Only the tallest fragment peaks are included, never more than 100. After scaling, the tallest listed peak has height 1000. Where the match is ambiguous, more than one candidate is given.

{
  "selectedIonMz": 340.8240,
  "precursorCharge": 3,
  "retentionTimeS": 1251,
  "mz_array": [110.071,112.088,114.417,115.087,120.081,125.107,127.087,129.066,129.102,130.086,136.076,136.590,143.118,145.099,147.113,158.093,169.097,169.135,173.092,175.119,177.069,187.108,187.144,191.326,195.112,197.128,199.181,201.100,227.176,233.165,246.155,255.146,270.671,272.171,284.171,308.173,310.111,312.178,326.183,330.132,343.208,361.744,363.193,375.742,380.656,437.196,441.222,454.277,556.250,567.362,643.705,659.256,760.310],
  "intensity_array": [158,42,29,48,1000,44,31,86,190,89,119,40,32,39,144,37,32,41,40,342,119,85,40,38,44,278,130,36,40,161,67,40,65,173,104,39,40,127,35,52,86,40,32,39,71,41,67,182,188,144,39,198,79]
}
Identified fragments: imm(H) at 110.071, imm(R-NH3) at 112.088, imm(F) at 120.081, y1-NH3 at 158.093, y1 at 175.119, a2 at 233.165, y2 at 312.178, y5^2 at 330.132, y6^2 at 380.656, y7^2 at 437.196, y3 at 441.222, y4 at 556.250, y5 at 659.256, y6 at 760.310
Rank 1: FLTCDEHR
P(correct): 0.99
Modified residues: none
Calculated monoisotopic mass: 1019.4495 Da
Mass error: +0.7 ppm
Matched intensity: 47%
Bonds covered: 7 of 7
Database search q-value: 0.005
Precursor neutral mass: 1019.450 Da
Order not fixed by the main ion series: none

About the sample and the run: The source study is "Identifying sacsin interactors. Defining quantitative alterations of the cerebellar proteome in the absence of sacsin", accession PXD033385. The study covers Homo sapiens and Mus musculus. The sample: strain: C57BL/6; material: cerebellum; genotype: wild type; extract: whole tissue lysate (8 M urea); method: Orbitrap Exploris 480. The proteins had been digested by trypsin. The spectra were recorded with HCD fragmentation.